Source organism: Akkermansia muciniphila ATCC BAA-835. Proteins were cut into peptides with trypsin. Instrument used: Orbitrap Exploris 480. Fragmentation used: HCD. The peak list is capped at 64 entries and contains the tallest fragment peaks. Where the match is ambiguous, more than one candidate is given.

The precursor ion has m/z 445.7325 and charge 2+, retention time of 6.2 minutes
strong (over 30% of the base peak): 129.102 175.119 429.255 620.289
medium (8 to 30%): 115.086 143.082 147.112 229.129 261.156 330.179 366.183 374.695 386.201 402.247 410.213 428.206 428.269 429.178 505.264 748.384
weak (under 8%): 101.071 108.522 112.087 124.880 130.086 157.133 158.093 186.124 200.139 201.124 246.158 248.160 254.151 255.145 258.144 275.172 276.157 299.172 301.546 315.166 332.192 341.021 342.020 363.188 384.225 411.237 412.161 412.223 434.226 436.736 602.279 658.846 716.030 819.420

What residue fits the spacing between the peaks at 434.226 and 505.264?
Measured gap 71.038 versus residue mass 71.037: a match to alanine (A).

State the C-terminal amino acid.
K (lysine).

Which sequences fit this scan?
AAKDAASEK
Certainty: 0.99

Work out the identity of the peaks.
mz,ion
147.112,y1+ +K
276.157,y2+ +E
363.188,y3+ +S
434.226,y4+ +A
505.264,y5+ +A
620.289,y6+ +D
748.384,y7+ +K
374.695,y7++
819.420,y8+ +A
410.213,y8++
143.082,b2+ +AA
386.201,b4+ +KD
129.102,y1-H2O+
130.086,y1-NH3+
258.144,y2-H2O+
602.279,y6-H2O+
366.183,y7-NH3++
254.151,b3-NH3+
115.086,a2+
436.736,precursor-H2O++
315.166,internal AKD

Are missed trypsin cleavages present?
No cut occurred after K3, so the count is 1.